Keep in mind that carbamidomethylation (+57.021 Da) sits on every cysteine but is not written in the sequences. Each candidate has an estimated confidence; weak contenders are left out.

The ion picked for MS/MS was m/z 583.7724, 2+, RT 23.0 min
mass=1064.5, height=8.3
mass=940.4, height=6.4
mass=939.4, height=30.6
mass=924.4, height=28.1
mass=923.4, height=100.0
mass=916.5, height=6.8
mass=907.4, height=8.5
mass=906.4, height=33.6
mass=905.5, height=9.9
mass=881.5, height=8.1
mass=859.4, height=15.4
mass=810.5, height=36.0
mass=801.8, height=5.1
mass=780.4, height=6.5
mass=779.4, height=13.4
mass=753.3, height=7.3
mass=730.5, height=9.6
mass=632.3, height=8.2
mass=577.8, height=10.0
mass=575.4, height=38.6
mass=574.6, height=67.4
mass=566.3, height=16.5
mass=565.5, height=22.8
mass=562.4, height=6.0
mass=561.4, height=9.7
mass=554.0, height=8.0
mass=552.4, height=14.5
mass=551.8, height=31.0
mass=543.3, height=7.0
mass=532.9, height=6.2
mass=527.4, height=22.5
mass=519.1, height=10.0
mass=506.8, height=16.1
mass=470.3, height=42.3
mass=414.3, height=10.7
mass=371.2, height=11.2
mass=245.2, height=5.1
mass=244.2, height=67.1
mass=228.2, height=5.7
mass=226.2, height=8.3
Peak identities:
244.2 → y2
414.3 → y4
561.4 → y5
632.3 → y6
779.4 → y7
939.4 → y8
470.3 → y8^2
527.4 → y9^2
228.2 → b2
753.3 → b6
810.5 → b7
923.4 → b8
226.2 → y2-H2O
543.3 → y5-H2O
371.2 → b3-NH3
906.4 → b8-NH3
574.6 → parent-H2O^2
780.4 → y7 13C
907.4 → b8-NH3 13C
924.4 → b8 13C
940.4 → y8 13C
Call: LNCM[Oxidation]AM[Oxidation]GIPK (confidence 0.99)
Modifications: oxidation on M4 and oxidation on M6
Explained intensity: 68%
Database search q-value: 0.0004
Measured neutral mass: 1165.530 Da

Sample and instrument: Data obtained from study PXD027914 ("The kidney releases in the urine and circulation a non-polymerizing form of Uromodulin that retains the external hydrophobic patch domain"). Sample origin: Homo sapiens. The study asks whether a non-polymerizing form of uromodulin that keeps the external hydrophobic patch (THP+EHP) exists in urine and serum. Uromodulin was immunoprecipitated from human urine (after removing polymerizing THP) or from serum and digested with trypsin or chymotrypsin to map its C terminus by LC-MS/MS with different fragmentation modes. Recorded for this sample: method: Orbitrap Fusion Lumos, trypsin digest, CID. Proteins were subjected to digestion with trypsin. Acquired with CID fragmentation. Fragment masses are of low resolution, good to about 0.5 m/z.